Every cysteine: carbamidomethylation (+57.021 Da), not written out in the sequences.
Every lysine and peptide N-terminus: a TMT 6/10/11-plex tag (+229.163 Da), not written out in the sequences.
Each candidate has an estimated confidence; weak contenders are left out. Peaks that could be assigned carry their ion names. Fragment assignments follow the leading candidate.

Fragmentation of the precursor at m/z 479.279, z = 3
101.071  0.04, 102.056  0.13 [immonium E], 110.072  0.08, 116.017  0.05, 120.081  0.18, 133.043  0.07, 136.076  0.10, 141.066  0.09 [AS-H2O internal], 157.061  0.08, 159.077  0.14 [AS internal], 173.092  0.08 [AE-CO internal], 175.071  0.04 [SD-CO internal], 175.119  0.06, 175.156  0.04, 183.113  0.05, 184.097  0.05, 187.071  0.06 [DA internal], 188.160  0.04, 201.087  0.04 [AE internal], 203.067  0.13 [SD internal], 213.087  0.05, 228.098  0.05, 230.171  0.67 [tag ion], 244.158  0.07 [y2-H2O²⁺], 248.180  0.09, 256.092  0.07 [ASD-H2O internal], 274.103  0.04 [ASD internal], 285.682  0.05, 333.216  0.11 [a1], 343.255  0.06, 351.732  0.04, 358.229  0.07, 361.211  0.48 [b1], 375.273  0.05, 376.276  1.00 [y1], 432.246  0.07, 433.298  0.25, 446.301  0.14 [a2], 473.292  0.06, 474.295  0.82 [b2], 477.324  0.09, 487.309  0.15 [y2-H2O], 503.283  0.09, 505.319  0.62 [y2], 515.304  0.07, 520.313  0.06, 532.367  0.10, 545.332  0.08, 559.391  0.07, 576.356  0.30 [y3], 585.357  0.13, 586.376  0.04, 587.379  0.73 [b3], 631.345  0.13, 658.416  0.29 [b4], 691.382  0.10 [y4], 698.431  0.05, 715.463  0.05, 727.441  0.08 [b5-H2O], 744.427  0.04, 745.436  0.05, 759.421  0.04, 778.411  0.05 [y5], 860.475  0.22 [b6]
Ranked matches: {"MILASDAEK": "confident, 99%"}
Modified residues: only the fixed ones
Elemental formula: C57[13C]8H112N12[15N]2O19S
Intensity explained: 70%
Observed mass: 1434.815 Da
Residues the ladder does not order: none

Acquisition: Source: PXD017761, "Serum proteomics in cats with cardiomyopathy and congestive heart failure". Taxon: Felis catus. The digestion used trypsin. MS used: Q Exactive.